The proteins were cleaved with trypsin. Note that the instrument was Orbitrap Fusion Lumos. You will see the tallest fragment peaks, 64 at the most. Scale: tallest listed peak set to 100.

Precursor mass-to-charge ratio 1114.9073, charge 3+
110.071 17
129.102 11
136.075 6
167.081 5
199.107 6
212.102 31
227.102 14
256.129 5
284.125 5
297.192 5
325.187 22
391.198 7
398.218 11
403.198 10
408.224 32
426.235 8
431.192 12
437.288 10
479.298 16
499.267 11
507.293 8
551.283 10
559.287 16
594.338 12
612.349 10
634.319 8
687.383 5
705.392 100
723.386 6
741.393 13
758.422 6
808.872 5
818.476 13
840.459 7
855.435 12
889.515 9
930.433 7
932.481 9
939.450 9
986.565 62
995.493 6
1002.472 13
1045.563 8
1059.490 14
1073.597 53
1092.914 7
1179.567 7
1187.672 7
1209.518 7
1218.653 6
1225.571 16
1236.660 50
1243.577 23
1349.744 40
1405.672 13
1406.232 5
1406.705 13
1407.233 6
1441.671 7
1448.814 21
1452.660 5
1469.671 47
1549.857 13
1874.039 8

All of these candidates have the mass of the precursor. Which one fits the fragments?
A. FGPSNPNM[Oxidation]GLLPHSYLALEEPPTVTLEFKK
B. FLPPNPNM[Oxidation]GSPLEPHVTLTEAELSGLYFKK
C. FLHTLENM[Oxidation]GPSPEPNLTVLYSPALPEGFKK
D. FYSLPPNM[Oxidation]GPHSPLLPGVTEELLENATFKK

C

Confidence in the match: firm
What each peak is: 110.071 (Imm-H) | 129.102 (y1-H2O) | 136.075 (Imm-Y) | 199.107 (int(PE-CO)) | 212.102 (int(PN)) | 227.102 (int(PE)) | 256.129 (int(SPA)) | 284.125 (int(PEG)) | 325.187 (int(PNL)) | 398.218 (b3) | 426.235 (int(PNLT)) | 431.192 (int(PEGF)) | 479.298 (y4) | 499.267 (b4) | 551.283 (int(PEPNL)) | 559.287 (int(PEGFK)) | 594.338 (b5-H2O) | 612.349 (b5) | 687.383 (y6-H2O) | 705.392 (y6) | 723.386 (b6-H2O) | 741.393 (b6) | 818.476 (y7) | 855.435 (b7) | 889.515 (y8) | 986.565 (y9) | 995.493 (b9-CH4SO) | 1002.472 (b8) | 1059.490 (b9) | 1073.597 (y10) | 1218.653 (y11-H2O) | 1225.571 (b11-H2O) | 1236.660 (y11) | 1243.577 (b11) | 1349.744 (y12) | 1405.672 (b13-CH4SO) | 1441.671 (a13) | 1448.814 (y13) | 1469.671 (b13) | 1549.857 (y14) | 1874.039 (y17)